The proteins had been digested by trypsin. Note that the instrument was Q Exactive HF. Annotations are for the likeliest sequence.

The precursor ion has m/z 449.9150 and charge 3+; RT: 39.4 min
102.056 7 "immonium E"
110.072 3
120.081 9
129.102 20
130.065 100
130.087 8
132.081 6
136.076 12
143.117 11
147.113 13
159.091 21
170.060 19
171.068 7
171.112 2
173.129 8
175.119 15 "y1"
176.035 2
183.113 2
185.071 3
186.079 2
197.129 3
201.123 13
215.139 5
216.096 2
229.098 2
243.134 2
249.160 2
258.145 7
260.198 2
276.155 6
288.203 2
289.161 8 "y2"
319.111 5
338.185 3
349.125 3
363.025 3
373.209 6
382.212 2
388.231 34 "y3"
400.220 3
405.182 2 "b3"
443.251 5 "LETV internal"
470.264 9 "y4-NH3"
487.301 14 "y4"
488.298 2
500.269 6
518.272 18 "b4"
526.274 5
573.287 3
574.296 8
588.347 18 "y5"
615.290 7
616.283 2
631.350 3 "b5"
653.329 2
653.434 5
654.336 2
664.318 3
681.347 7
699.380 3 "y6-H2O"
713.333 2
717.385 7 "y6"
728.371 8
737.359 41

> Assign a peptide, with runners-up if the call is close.
- M[Oxidation]KELLETVVNR | near certain

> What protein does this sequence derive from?
Apolipoprotein C-IV (APOC4, P55056), residues 54 to 64.